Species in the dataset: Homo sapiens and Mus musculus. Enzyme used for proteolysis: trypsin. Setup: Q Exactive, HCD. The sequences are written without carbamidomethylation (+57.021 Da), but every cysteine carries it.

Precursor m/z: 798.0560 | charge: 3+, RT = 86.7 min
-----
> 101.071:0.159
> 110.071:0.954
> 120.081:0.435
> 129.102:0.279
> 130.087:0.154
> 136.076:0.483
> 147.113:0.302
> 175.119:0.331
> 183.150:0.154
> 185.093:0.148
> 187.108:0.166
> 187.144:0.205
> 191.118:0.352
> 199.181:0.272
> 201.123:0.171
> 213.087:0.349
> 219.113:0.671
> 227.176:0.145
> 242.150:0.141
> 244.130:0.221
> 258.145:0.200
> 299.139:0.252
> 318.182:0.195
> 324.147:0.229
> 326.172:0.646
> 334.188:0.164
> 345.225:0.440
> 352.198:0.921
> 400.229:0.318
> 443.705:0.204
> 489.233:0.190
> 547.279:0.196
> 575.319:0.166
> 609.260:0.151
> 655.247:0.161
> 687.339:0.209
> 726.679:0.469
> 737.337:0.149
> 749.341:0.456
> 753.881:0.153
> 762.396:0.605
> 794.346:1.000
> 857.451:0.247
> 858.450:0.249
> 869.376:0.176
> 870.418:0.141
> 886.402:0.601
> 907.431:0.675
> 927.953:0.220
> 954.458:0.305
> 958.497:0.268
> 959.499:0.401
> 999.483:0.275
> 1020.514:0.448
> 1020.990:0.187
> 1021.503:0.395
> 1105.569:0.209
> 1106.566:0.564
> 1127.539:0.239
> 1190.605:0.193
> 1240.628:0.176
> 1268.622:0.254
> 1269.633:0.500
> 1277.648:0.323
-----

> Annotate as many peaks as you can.
- 175.119: y1
- 345.225: y3
- 547.279: y5
- 749.341: y7
- 886.402: y8
- 443.705: y8 2+
- 999.483: y9
- 1127.539: y10
- 1240.628: y11
- 762.396: y14 2+
- 870.418: y16 2+
- 927.953: y17 2+
- 1020.990: y18 2+
- 726.679: y19 3+
- 352.198: b3
- 869.376: b7
- 753.881: b13 2+
- 334.188: b3-H2O
- 187.144: a2
- 101.071: imm. Q
- 110.071: imm. H

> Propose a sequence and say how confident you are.
TLHWDTDPSVLQLHSDSDLGR
Assignment confidence: high, 99%
Lower-ranked matches: -